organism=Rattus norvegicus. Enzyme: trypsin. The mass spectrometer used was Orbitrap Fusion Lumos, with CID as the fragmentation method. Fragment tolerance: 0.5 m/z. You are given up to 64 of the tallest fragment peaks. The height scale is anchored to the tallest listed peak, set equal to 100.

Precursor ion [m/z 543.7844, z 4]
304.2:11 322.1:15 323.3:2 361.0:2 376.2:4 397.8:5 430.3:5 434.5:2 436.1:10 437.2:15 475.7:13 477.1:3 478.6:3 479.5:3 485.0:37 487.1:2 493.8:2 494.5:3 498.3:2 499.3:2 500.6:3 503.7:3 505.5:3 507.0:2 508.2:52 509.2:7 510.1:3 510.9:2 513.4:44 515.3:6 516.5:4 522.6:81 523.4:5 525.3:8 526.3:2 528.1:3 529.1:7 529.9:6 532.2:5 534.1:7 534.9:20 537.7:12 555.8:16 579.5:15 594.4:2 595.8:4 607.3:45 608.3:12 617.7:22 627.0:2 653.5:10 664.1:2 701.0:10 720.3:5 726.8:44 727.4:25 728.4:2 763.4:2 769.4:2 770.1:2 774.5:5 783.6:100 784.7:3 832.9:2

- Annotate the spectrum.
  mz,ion
322.1,y2
437.2,y3
508.2,y4
607.3,y5
653.5,b11^2+
436.1,b11^3+
726.8,b12^2+
485.0,b12^3+
783.6,b13^2+
522.6,b13^3+
555.8,b14^3+
579.5,b15^3+
617.7,b16^3+
304.2,y2-H2O or y5^2+
509.2,y4 13C
608.3,y5 13C

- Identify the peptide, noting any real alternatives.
  - [+229.1629]-MGSLAHGHVADFLVADFR	very high, 99%

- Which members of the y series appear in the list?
  y2, y3, y4 and y5.

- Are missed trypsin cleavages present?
  Missed sites: 0.